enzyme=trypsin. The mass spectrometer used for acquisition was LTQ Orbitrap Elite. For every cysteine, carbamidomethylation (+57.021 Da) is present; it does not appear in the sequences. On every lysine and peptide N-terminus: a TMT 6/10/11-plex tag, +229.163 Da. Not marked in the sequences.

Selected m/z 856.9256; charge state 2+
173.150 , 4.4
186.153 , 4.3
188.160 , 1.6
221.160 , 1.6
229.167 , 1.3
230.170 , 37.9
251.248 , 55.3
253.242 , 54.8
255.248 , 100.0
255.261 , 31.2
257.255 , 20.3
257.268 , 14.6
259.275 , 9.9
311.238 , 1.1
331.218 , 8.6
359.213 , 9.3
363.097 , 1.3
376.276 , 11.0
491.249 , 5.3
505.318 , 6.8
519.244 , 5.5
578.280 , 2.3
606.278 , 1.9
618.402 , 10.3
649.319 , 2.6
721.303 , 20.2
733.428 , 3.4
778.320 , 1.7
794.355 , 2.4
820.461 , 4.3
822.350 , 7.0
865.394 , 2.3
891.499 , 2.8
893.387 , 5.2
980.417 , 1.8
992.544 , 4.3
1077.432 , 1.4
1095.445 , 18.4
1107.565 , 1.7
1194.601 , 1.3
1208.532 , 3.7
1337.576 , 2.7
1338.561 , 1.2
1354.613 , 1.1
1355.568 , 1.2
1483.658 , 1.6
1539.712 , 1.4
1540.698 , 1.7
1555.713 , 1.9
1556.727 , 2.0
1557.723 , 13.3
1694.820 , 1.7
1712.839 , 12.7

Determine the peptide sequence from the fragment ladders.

The neutral mass of the precursor (m/z 856.9256, 2+) is 1711.837 Da.

For the y series, read from the C-terminus and start from water plus a proton (19.018):
y1 376.276: +357.258 = K(+229.16)
y2 505.318: +129.042 = E
y3 618.402: +113.084 = L/I
y4 733.428: +115.026 = D
y5 820.461: +87.033 = S
y6 891.499: +71.038 = A
y7 992.544: +101.045 = T
y8 1107.565: +115.021 = D
y9 1194.601: +87.036 = S
Going from the last y ion to the whole peptide (MH+): 518.24 = a gap that may be C(+57.02) + E, after taking off the terminal +229.16 (this step gives no order)

Here is the b series, read from the N-terminus and starting from a proton (1.007):
b1 359.213: +358.206 = E with the terminal +229.16
b2 519.244: +160.031 = C(+57.02)
b3 606.278: +87.034 = S
b4 721.303: +115.025 = D
b5 822.350: +101.047 = T
b6 893.387: +71.037 = A
b7 980.417: +87.030 = S
b8 1095.445: +115.028 = D
b9 1208.532: +113.087 = L/I
b10 1337.576: +129.044 = E
(MH+ - H2O) less the final b ion: 357.26 = K(+229.16)

ECSDTASDLEK matches; calculated mass 1711.834 Da. Note that the steps do not separate L from I.

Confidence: 99%
Identified fragments:
230.170: intact tag
331.218: a(1)
359.213: b(1)
363.097: int CSD
376.276: y(1)
491.249: a(2)
505.318: y(2)
519.244: b(2)
578.280: a(3)
606.278: b(3)
618.402: y(3)
721.303: b(4)
733.428: y(4)
794.355: a(5)
820.461: y(5)
822.350: b(5)
865.394: a(6)
891.499: y(6)
893.387: b(6)
980.417: b(7)
992.544: y(7)
1077.432: b(8)-H2O
1095.445: b(8)
1107.565: y(8)
1194.601: y(9)
1208.532: b(9)
1337.576: b(10)
1712.839: precursor